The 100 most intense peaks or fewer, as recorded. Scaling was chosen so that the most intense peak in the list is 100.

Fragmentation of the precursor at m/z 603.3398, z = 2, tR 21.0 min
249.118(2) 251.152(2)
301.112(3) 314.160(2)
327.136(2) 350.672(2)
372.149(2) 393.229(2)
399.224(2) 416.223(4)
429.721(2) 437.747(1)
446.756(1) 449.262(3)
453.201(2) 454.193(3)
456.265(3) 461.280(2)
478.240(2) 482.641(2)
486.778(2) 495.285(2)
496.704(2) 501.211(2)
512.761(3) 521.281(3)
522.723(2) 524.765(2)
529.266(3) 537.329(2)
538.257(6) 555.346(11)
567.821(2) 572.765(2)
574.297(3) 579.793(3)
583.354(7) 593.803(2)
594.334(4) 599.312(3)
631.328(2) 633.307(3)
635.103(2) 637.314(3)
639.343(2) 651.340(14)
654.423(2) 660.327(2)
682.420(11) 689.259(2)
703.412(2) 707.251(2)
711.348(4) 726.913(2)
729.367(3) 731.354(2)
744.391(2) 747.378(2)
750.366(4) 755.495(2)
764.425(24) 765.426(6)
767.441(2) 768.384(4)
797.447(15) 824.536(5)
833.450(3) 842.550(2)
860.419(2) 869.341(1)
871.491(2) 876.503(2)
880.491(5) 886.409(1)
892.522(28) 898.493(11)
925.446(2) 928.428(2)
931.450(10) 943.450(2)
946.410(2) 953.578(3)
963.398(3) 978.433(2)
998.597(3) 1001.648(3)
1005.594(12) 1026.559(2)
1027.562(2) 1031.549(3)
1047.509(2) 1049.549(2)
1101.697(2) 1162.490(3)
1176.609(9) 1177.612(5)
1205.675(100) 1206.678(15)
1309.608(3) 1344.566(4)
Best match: AEIKIIREAY
How sure: 99%
Alternative assignments: n/a
Modifications: none
Formula: C55H92N14O16
Matched intensity: 50%
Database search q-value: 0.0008
Protein: Spartin (SPART, Q8N0X7)
Order taken from the database: A9-Y10
Annotation:
- y4+, 538.257
- y5+, 651.340
- y6+, 764.425
- y7+, 892.522
- y7++, 446.756
- y8+, 1005.594
- y9++, 567.821
- b3+, 314.160
- b5+, 555.346
- b7+, 824.536
- b8+, 953.578
- y5-H2O+, 633.307
- y6-NH3+, 747.378
- y7-H2O++, 437.747
- b5-H2O+, 537.329
- p-H2O++, 594.334
- p+, 1205.675
- y6+ M+1, 765.426
- p+ M+1, 1206.678

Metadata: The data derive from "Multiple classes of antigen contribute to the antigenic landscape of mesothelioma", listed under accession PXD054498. Taxon: Homo sapiens. Note that the peptides were measured with no protease digestion. The experiment used Bruker Daltonics timsTOF series as its mass spectrometer.